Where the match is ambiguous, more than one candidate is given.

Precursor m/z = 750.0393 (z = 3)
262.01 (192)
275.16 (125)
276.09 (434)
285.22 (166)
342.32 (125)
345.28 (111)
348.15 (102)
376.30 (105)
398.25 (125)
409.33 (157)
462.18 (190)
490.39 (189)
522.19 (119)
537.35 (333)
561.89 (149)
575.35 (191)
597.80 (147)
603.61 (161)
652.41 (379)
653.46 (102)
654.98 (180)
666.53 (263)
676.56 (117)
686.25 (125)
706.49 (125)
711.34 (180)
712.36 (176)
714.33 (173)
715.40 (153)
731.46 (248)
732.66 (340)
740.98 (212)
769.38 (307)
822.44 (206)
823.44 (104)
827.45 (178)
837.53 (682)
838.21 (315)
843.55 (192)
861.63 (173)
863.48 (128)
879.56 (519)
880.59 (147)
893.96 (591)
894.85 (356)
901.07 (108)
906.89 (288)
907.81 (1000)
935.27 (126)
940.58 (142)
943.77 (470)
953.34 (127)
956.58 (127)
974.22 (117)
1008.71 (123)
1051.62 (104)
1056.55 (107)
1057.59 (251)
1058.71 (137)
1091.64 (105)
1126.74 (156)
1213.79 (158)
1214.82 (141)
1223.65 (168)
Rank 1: FSQVLHDIGENEGGIDKFSR
Confidence: 0.99
Theoretical neutral mass: 2247.0920 Da; Explained intensity: 37%; Neutral mass: 2247.096 Da; Order not shown by the fragments: F1-Q3, H6-D7, G9-E10, N11-E12, G14-I15, F18-R20
Fragment annotation: y3 = 409.33, y4 = 537.35, y5 = 652.41, y7 = 822.44, y8 = 879.56, y10^2 = 561.89, y12^2 = 654.98, y13^2 = 711.34, y15^2 = 837.53, y16^2 = 893.96, y17^2 = 943.77, b4 = 462.18, b5 = 575.35, b7 = 827.45, b8 = 940.58, b13^2 = 714.33, y5 iso1 = 653.46, y7 iso1 = 823.44, y8 iso1 = 880.59

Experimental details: Sample from Mus musculus. Sample details: strain: C57BL/6J; material: soleus muscle; treatment: spaceflight. Protein cleavage by trypsin. The instrument was LTQ Orbitrap Elite. Fragment m/z values are accurate only to about 0.5.